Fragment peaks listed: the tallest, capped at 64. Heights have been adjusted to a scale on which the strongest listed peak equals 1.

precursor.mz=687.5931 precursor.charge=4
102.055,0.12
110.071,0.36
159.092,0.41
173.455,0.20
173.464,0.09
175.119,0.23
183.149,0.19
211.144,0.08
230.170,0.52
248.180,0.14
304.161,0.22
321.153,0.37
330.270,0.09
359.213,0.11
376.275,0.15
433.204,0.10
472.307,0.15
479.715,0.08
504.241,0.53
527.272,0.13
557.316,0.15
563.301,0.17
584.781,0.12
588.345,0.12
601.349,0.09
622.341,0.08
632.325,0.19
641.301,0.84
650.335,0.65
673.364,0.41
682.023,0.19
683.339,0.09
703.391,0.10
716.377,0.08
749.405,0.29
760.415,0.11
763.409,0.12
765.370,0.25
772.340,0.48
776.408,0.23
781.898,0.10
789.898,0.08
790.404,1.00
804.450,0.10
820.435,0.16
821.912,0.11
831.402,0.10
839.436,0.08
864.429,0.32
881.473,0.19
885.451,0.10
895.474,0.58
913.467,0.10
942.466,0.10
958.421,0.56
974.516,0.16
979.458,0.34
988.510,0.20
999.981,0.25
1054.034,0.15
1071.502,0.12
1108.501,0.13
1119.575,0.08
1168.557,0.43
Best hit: [+229.1629]-EFGSVDDENK[+229.1629]PIWMHAEER [0.99]
Mods: a TMT 6/10/11-plex tag on the N-terminus and a TMT 6/10/11-plex tag on K10; Mass error: +0.2 ppm; Explained intensity: 76%; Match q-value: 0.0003; Protein: Kinesin light chain 1 (KLC1, Q07866); Location: 415-433; Organism: Homo sapiens; Order taken from the database: F2-G3
Annotation: y1 175.119 | y2 304.161 | y3 433.204 | y4 504.241 | y5 641.301 | y5(2+) 321.153 | y6 772.340 | y7 958.421 | y7(2+) 479.715 | y8 1071.502 | y9 1168.557 | y9(2+) 584.781 | y10(2+) 763.409 | y11(2+) 820.435 | y13(2+) 942.466 | y14(2+) 999.981 | b1 359.213 | b3 563.301 | b4 650.335 | b5 749.405 | b6 864.429 | b7 979.458 | b8 1108.501 | b10(2+) 790.404 | b12(2+) 895.474 | b13(2+) 988.510 | b14(2+) 1054.034 | b4-18 632.325 | b10-17(2+) 781.898 | a4 622.341 | precursor-17(4+) 683.339 | internal PI-28 183.149 | internal PI 211.144 | internal NK[+229.1629] 472.307 | internal ENK[+229.1629] 601.349 | internal DENK[+229.1629] 716.377 | immonium E 102.055 | immonium H 110.071 | immonium W 159.092 | cleaved tag 230.170

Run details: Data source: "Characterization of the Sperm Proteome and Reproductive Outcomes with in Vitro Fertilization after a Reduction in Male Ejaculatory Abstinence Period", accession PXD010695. Sample from Homo sapiens. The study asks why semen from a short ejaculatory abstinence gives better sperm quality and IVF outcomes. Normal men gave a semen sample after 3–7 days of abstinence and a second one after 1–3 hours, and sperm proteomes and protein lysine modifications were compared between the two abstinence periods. Sample conditions: material: sperm from semen; clinical group: normal. Cleaved with trypsin. The instrument was Orbitrap Fusion, and the fragmentation method was HCD.